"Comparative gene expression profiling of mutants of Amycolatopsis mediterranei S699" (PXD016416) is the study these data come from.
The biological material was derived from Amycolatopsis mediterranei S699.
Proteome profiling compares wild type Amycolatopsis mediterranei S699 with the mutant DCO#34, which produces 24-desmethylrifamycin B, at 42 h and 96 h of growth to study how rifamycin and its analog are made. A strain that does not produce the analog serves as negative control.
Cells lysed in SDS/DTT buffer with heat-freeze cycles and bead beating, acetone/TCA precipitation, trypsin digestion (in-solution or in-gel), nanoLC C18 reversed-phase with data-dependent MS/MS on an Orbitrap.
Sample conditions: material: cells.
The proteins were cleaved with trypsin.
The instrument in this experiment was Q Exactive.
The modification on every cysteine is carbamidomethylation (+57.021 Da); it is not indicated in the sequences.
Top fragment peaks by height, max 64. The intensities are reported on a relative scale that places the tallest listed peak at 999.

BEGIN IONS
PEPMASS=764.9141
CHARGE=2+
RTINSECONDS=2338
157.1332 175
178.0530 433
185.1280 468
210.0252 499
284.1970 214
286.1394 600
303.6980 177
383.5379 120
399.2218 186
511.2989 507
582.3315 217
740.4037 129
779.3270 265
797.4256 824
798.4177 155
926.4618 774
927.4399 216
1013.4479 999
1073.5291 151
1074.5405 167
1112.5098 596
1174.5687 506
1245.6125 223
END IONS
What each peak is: 511.2989 = y5, 582.3315 = y6 +A, 740.4037 = y8 +GT, 797.4256 = y9 +G, 399.2218 = y9²⁺, 926.4618 = y10 +E, 1073.5291 = y11 +F, 1174.5687 = y12 +T, 1245.6125 = y13 +A, 185.1280 = b2 +AL, 284.1970 = b3 +V, 157.1332 = a2, 1074.5405 = y11 13C
Hits:
#1 ALVATFEGGTAPAPAR (prob. 90%)
Mass error: +6.0 ppm
Cleavages seen: 9 of 15
Precursor neutral mass: 1527.814 Da
Order taken from the database: A1-L2, G9-T10, P12-R16